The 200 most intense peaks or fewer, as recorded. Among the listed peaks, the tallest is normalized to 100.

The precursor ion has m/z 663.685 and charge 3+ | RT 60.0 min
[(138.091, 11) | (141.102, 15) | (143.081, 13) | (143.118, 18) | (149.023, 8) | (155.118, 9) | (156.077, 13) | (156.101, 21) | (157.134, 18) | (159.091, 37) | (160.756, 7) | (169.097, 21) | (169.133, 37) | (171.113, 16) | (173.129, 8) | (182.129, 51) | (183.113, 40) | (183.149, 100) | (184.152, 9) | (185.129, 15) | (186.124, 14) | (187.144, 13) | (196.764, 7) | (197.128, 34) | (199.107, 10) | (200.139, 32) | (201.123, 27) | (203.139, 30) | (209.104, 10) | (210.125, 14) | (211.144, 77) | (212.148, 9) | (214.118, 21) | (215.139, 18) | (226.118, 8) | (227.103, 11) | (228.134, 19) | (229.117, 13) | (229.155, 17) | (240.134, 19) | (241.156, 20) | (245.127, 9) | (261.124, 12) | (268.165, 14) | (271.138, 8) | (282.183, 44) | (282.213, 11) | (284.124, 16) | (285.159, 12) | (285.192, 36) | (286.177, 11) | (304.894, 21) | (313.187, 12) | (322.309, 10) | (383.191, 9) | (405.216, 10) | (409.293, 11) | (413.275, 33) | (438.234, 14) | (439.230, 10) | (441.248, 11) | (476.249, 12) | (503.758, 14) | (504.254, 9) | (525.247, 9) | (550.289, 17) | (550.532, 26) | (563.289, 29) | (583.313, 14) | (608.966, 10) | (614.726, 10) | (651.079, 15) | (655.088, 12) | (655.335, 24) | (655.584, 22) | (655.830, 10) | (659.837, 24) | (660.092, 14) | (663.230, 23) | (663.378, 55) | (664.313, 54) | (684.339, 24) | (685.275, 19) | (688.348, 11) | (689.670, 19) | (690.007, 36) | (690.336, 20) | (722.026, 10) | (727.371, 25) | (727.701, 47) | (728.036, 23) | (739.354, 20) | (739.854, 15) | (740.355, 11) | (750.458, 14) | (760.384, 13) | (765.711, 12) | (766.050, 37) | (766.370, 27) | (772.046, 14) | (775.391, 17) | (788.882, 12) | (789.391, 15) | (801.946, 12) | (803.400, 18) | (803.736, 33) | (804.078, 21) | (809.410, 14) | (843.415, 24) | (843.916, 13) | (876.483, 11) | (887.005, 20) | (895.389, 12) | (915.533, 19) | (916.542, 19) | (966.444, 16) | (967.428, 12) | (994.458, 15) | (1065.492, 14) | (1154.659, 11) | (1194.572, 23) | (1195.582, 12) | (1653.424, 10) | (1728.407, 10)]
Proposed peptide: VGGVQAAGAASHTSPEGVPIAL, high
Modifications: none
Calculated monoisotopic mass: 1988.0327 Da
Bonds covered: 9 of 21
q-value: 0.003
From protein: Pupal cuticle protein Edg-78E (HERILL_LOCUS13156, A0A7R8V1D0)
Species: Hermetia illucens
Residues the ladder does not order: V1-G3, G8-H12, T13-S14, P15-G17, P19-I20, A21-L22
Fragment annotation:
a(4) 285.19
y(4) 413.28
y(2) 203.14
b(14) 1194.57
b(3) 214.12
b(17)^2+ 739.35
b(17)^2+ iso1 739.85
y(2)-H2O 185.13
a(3) 186.12
b(7) 583.31
b(12)^2+ 503.76
b(14) iso1 1195.58
b(18)^2+ 788.88
b(4) 313.19
b(17)^2+ iso2 740.36
b(5) 441.25
b(12)^2+ iso1 504.25

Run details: The sample material stems from Hermetia illucens. Sample conditions: material: whole larvae; time: fifth-instar larvae, 24 h after challenge; treatment: untreated control; extract: 8 M urea lysate, ultrafiltration filtrate (peptides). These peptides were analyzed without prior protease digestion. The measurements used Q Exactive HF-X as the mass spectrometer and HCD for fragmentation.